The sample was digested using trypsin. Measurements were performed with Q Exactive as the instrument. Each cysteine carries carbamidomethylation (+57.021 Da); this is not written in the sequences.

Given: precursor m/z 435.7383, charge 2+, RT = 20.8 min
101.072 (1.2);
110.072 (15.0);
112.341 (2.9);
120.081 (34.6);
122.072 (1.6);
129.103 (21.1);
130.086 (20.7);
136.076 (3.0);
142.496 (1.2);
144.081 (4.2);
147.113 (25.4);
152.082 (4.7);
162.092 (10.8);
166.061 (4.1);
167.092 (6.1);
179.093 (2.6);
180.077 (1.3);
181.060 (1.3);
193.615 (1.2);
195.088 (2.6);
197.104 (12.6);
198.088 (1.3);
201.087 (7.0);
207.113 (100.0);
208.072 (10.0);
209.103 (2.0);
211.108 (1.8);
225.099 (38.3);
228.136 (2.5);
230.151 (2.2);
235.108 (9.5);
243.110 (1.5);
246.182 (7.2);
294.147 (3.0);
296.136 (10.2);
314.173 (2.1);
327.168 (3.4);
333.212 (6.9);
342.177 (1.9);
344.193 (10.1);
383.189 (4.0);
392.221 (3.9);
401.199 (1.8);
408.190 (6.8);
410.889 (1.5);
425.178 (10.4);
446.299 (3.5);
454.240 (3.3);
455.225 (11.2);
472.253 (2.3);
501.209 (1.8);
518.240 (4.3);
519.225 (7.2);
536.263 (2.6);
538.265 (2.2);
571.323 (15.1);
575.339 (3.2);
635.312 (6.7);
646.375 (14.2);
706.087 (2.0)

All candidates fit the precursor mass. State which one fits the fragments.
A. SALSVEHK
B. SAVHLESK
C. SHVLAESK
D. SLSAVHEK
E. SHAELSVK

E, namely SHAELSVK.

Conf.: 99%
Fragment annotation:
225.099	b2
147.113	y1
129.103	y1-H2O
130.086	y1-NH3
110.072	imm. H
646.375	y6
197.104	a2
425.178	b4
296.136	b3
246.182	y2
333.212	y3
392.221	y7++
446.299	y4
575.339	y5
538.265	b5
314.173	int. AEL